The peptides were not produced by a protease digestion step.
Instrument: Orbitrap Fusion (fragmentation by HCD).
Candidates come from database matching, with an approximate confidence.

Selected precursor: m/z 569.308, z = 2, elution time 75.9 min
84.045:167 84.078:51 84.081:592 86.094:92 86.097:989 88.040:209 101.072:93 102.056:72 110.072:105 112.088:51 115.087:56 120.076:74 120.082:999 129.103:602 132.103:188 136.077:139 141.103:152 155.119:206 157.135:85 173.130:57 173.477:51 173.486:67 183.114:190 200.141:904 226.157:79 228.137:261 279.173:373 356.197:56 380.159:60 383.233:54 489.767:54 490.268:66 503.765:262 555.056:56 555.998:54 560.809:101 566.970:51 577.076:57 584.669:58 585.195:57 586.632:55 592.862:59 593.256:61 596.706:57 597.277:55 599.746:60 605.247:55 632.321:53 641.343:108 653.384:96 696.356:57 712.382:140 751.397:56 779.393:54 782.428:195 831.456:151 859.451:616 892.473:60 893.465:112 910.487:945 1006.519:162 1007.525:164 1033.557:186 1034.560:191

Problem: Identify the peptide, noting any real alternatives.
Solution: NIQERAFFL
Confidence: near certain

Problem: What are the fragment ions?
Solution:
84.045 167 imm(E-18)
84.078 51 ?
84.081 592 ?
86.094 92 ?
86.097 989 imm(L/I)
88.040 209 ?
101.072 93 imm(Q)
102.056 72 imm(E)
110.072 105 ?
112.088 51 imm(R-17)
115.087 56 ?
120.076 74 ?
120.082 999 imm(F)
129.103 602 ?
132.103 188 y1
136.077 139 ?
141.103 152 ?
155.119 206 ?
157.135 85 ?
173.130 57 ?
173.477 51 ?
173.486 67 ?
183.114 190 ?
200.141 904 a2
226.157 79 ?
228.137 261 b2
279.173 373 y2
356.197 56 b3
380.159 60 ?
383.233 54 ?
489.767 54 ?
490.268 66 ?
503.765 262 b8^2
555.056 56 ?
555.998 54 ?
560.809 101 ?
566.970 51 ?
577.076 57 ?
584.669 58 ?
585.195 57 ?
586.632 55 ?
592.862 59 ?
593.256 61 ?
596.706 57 ?
597.277 55 ?
599.746 60 ?
605.247 55 ?
632.321 53 ?
641.343 108 b5
653.384 96 y5
696.356 57 ?
712.382 140 b6
751.397 56 ?
779.393 54 ?
782.428 195 y6
831.456 151 a7
859.451 616 b7
892.473 60 y7-18
893.465 112 y7-17
910.487 945 y7
1006.519 162 b8
1007.525 164 b8 13C
1033.557 186 ?
1034.560 191 ?

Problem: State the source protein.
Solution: Phosphatidylinositol 3,4,5-trisphosphate-dependent Rac exchanger 1 protein (PREX1, Q8TCU6), residues 285 to 293.